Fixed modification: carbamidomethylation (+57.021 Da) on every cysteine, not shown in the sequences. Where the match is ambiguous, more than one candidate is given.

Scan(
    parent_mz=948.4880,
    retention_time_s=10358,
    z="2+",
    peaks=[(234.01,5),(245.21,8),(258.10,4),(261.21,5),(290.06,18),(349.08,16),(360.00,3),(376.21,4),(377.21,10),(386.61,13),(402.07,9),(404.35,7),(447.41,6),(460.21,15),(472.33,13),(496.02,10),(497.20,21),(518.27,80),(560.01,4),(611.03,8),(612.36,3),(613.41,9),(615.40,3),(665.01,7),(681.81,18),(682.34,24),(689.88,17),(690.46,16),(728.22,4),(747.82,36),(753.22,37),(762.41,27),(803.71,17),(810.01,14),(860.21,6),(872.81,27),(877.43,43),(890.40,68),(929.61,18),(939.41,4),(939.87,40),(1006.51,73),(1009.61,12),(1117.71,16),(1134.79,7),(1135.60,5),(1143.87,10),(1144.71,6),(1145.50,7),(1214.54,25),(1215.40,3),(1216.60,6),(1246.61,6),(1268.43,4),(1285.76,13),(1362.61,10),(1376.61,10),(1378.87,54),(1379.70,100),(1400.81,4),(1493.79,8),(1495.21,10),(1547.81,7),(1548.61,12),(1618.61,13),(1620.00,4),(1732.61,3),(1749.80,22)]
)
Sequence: AAFLDPFQGPVAADFAMK 99%
Modifications: none
Elemental formula: C89H130N20O24S
Error: +17.2 ppm
Bonds covered: 14 of 17
From protein: Extracellular ligand-binding receptor (dsmv_2815, S7UY30)
Position in protein: 145-162
Observed mass: 1894.961 Da
Stretches of unproven order: G9-V11
Matched peaks:
| m/z | ion |
|---|---|
| 349.08 | y(3) |
| 682.34 | y(6) |
| 753.22 | y(7) |
| 1006.51 | y(10) |
| 1378.87 | y(13) |
| 689.88 | y(13)^2 |
| 1493.79 | y(14) |
| 747.82 | y(14)^2 |
| 877.43 | y(16)^2 |
| 290.06 | b(3) |
| 518.27 | b(5) |
| 615.40 | b(6) |
| 762.41 | b(7) |
| 890.40 | b(8) |
| 1214.54 | b(12) |
| 1285.76 | b(13) |
| 1400.81 | b(14) |
| 1547.81 | b(15) |
| 1618.61 | b(16) |
| 1749.80 | b(17) |
| 261.21 | y(2)-NH3 |
| 939.87 | p-H2O^2 |
| 1215.40 | b(12) isotope |

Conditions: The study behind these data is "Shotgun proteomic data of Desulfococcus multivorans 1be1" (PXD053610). Species: Desulfococcus multivorans DSM 2059. Sample details: strain: 1be1 (DSM 2059); material: cells; extract: whole-cell lysate, tryptic digest (soluble proteins, shotgun). enzyme=trypsin. Acquired on Bruker Daltonics amaZon series. Fragments were measured at unit resolution, so match them within 0.5 m/z.